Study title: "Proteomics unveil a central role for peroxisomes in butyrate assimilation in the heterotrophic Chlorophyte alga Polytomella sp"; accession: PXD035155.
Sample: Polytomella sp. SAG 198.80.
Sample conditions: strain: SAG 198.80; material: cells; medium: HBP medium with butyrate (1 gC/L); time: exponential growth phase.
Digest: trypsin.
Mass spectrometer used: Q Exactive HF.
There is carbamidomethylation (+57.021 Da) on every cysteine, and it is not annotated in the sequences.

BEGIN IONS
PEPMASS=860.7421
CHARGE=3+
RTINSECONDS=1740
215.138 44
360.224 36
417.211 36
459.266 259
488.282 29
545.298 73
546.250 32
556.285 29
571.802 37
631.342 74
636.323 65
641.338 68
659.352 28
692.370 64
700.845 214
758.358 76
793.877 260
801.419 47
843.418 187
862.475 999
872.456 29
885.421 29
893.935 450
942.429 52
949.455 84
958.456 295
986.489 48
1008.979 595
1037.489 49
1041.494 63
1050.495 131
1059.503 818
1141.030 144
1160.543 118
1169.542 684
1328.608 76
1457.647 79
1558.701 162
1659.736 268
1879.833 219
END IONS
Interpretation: ELGYTTETVADEERNAGLGN(deam)GGLGR
Confidence in the match: 95%
Mods: deamidation on N20
Elemental formula: C106H170N32O43
Protein match: Alpha-1,4 glucan phosphorylase (PPAR00522_LOCUS10682, A0A7S0V133)
Precursor neutral mass: 2579.204 Da
Order not shown by the fragments: E1-L2, G17-N20, G21-R25
Labelled peaks: a2 215.138; y5 459.266; b5-H2O 546.250; y12++ 571.802; y13++ 636.323; y14++ 700.845; y15++ 758.358; y16++ 793.877; y9 801.419; y17++ 843.418; y10 872.456; y18-NH3++ 885.421; y18++ 893.935; y19-H2O++ 949.455; y19++ 958.456; y11 986.489; y20++ 1008.979; y21-H2O++ 1050.495; y21++ 1059.503; y22++ 1141.030; y23-H2O++ 1160.543; y23++ 1169.542